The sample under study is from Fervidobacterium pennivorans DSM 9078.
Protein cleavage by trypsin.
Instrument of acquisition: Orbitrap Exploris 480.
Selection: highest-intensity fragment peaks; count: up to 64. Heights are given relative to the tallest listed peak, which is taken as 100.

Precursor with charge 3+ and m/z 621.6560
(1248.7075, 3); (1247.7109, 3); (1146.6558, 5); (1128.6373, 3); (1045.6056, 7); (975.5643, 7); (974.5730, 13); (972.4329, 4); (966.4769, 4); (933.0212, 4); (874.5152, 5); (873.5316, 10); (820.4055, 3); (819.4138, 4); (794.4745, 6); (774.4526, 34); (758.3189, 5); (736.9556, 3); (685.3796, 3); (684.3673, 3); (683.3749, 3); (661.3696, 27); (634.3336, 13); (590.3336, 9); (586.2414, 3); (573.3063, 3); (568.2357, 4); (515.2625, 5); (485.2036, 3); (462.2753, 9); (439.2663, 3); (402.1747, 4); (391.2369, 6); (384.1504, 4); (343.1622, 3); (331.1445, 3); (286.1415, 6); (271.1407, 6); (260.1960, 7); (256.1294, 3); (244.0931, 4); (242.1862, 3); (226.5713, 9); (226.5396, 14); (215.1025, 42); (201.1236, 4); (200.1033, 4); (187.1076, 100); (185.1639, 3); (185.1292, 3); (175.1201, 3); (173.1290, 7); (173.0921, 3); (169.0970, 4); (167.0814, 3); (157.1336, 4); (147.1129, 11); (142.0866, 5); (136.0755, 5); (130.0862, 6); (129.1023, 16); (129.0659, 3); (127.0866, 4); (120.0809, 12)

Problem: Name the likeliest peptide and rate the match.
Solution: DVAGDGTTTATVLAQAMIK
Conf.: 0.99

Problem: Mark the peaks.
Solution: 147.1129: y1+ | 260.1960: y2+ | 391.2369: y3+ | 462.2753: y4+ | 590.3336: y5+ | 661.3696: y6+ | 774.4526: y7+ | 873.5316: y8+ | 974.5730: y9+ | 1045.6056: y10+ | 1146.6558: y11+ | 1247.7109: y12+ | 215.1025: b2+ | 286.1415: b3+ | 343.1622: b4+ | 129.1023: y1-H2O+ | 130.0862: y1-NH3+ | 242.1862: y2-H2O+ | 573.3063: y5-NH3+ | 1128.6373: y11-H2O+ | 972.4329: b11-H2O+ | 187.1076: a2+ | 129.0659: internal-AG | 157.1336: internal-LA-CO | 173.0921: internal-TA | 173.1290: internal-TV-CO | 185.1292: internal-LA | 200.1033: internal-AQ | 201.1236: internal-TV | 244.0931: internal-AGD | 271.1407: internal-AQA | 331.1445: internal-QAM | 1248.7075: y12+ M+1

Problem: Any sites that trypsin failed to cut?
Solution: Missed cleavages: none.